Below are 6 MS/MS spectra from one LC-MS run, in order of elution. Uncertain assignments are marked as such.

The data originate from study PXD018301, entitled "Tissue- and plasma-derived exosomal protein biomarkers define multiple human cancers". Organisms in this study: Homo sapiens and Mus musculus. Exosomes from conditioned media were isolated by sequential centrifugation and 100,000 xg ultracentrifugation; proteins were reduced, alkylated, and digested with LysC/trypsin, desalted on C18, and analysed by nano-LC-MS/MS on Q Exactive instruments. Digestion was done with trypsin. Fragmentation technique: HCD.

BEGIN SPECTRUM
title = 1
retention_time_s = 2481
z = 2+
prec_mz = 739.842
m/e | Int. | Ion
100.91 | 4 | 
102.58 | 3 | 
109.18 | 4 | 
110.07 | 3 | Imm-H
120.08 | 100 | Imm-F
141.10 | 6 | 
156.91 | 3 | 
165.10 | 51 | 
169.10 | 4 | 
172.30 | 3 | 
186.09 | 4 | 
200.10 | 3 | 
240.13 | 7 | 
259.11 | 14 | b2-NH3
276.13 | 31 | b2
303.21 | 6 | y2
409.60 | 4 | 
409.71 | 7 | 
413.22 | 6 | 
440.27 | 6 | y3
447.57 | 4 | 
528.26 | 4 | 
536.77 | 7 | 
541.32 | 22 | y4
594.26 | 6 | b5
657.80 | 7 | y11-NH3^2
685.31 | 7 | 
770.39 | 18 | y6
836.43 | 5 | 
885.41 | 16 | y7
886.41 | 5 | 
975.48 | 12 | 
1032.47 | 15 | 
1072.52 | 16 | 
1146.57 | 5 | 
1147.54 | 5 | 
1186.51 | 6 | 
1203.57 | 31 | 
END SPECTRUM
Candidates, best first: {"FQGNFDNDTHRK": 0.99}

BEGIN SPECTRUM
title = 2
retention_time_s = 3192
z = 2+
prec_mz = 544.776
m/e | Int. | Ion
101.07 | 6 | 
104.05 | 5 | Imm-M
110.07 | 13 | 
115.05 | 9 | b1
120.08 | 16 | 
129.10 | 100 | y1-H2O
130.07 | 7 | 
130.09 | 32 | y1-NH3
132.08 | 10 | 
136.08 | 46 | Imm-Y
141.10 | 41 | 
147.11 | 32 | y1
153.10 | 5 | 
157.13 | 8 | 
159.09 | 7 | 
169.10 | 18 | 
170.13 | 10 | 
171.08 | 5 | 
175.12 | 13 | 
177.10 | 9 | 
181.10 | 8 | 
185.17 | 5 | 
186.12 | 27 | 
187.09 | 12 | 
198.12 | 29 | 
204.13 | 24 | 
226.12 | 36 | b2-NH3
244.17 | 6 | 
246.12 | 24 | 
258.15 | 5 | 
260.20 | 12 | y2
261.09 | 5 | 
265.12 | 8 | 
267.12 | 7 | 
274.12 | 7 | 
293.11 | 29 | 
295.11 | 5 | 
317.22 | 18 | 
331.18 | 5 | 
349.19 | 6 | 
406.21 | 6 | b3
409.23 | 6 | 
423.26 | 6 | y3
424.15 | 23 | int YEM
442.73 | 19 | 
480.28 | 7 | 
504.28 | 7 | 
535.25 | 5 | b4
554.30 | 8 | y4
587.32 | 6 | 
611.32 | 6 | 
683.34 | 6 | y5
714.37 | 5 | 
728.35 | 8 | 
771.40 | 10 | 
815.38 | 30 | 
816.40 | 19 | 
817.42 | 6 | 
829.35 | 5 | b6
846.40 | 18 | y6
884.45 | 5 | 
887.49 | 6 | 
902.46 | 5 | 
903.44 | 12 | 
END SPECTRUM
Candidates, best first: {"(+57.02)-GKYEMYLK": 0.45, "GKYE(+57.02)MYLK": 0.15, "GK(+57.02)YEMYLK": 0.10, "other": 0.30}
The doubt is over which residue is modified.

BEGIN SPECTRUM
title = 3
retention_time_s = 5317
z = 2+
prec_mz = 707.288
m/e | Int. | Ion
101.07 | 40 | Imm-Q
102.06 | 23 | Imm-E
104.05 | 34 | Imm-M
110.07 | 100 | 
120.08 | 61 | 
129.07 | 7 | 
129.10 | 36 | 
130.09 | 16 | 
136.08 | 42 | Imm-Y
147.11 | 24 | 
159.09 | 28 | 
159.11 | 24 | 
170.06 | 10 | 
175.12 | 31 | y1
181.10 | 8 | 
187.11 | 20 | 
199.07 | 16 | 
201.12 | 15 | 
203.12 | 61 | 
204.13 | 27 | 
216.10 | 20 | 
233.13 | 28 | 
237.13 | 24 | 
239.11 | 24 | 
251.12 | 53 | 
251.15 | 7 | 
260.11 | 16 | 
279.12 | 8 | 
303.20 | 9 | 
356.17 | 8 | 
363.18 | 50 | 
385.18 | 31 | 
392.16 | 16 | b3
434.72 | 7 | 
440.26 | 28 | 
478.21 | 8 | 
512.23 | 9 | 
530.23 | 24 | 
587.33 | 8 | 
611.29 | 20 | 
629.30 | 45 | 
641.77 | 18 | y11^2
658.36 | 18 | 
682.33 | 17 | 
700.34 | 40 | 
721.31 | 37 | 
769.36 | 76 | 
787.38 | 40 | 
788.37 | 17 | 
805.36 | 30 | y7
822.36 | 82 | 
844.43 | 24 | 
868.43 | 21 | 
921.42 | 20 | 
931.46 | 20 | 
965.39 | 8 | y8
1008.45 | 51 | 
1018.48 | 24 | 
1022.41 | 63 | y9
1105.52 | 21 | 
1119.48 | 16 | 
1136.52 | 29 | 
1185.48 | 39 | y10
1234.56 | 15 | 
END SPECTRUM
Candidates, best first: {"MPYGC(+57.02)GEQNMAR": 0.95}

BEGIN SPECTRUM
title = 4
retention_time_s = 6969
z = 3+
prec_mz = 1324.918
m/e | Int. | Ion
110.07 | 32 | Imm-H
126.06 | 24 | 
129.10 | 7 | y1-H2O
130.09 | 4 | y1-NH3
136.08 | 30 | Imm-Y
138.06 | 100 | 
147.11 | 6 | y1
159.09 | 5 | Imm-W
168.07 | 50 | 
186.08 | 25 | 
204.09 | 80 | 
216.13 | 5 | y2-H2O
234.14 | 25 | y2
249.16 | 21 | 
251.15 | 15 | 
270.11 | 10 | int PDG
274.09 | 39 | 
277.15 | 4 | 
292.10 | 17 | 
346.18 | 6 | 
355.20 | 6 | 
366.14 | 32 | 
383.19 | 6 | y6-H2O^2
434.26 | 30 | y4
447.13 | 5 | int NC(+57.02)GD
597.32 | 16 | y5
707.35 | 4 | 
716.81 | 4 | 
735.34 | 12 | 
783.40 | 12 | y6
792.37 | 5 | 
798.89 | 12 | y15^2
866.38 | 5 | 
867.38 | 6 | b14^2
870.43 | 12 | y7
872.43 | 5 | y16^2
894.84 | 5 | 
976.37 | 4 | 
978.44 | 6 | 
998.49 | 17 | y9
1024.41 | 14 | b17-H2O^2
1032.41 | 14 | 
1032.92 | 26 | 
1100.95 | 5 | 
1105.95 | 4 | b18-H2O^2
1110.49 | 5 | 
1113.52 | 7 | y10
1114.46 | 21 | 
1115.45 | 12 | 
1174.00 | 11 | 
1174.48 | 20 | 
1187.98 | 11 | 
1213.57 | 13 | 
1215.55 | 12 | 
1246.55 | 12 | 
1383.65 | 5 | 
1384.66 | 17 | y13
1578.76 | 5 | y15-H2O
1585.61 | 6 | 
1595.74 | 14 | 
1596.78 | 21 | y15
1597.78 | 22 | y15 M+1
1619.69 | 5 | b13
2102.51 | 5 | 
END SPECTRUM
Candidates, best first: {"VYSYAHGWM(+15.99)HQGWNC(+57.02)GDYFPDGITN(+0.98)GASWYSLSK with an M+1 precursor": 0.90}

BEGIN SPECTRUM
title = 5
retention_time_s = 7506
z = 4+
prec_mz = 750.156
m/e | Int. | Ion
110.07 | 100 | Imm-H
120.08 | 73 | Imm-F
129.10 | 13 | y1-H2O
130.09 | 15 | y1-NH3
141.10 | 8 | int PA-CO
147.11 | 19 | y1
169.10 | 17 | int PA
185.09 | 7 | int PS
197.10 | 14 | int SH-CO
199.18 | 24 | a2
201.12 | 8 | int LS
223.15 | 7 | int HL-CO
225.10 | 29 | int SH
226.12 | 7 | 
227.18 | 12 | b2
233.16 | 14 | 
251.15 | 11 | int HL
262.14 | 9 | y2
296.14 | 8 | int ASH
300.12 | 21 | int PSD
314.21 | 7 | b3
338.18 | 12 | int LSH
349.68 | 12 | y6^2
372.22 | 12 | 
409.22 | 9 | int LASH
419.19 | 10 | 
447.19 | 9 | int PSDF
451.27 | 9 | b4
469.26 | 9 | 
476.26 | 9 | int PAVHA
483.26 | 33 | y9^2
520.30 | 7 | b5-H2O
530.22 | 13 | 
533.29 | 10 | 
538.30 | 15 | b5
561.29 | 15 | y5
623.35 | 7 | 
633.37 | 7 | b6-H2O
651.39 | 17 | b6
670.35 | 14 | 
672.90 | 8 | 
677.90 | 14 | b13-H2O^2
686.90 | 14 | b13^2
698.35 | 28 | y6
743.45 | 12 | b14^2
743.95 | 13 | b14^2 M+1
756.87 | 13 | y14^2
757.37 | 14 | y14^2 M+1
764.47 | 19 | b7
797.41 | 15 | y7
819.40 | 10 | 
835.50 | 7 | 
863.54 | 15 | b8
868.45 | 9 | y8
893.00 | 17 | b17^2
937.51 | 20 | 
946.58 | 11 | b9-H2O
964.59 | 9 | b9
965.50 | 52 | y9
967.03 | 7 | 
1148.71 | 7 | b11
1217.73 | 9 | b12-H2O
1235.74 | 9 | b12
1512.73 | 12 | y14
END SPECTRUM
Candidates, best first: {"LLSHSLLVTLASHLPSDFTPAVHAS(+27.99)LDK": 0.85, "other": 0.15}

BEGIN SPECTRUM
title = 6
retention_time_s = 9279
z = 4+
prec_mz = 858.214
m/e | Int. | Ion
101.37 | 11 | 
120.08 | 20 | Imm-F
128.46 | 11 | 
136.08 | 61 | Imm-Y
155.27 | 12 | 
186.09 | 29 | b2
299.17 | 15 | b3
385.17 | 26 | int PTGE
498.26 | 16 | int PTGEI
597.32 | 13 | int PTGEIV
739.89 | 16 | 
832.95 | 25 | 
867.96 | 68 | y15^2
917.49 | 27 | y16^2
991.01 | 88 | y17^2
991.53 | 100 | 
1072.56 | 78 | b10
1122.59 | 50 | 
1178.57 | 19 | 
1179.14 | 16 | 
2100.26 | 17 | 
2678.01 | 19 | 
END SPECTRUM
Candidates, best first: {"ANLYLLPTGEIVYFVASVAVLYSVEEQRQR with an M+2 precursor": 0.60, "other": 0.40}